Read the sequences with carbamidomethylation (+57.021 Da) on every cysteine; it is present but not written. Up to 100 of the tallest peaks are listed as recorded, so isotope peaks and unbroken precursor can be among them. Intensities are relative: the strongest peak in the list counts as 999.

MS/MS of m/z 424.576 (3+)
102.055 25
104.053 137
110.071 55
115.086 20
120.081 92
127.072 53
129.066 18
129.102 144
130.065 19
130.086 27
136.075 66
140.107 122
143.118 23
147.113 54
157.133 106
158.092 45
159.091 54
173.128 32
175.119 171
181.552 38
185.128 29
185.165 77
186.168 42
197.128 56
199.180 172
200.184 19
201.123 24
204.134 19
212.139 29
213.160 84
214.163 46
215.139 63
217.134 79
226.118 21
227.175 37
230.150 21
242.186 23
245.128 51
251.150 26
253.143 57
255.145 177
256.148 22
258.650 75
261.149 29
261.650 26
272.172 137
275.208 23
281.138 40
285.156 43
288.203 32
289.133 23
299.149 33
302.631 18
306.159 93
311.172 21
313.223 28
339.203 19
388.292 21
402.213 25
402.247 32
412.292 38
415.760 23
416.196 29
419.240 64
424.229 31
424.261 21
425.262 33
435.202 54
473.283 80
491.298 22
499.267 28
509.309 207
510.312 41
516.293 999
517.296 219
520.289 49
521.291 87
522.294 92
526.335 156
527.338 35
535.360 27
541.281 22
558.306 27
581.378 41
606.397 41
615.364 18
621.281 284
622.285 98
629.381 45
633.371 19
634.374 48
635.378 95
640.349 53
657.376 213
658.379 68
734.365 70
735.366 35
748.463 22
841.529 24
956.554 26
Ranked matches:
1. AIMDK(prop)K(prop)ANIR 40%
Labelled peaks:
104.053  M immonium
157.133  a2
158.092  y1-NH3
175.119  y1
185.128  b2
288.203  y2
402.247  y3
473.283  y4
841.529  y6
956.554  y7

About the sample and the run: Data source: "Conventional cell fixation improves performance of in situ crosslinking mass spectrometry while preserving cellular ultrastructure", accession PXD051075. The study covers Escherichia coli and Homo sapiens. Conditions of this sample: strain: A549; material: cells; treatment: 4% formaldehyde fixation; dose: 1 mM labeling reagent; time: 30 min labeling; medium: Ham's F-12K with 10% FBS. Protease for the digest: trypsin. The measurements used Orbitrap Eclipse as the mass spectrometer and HCD for fragmentation.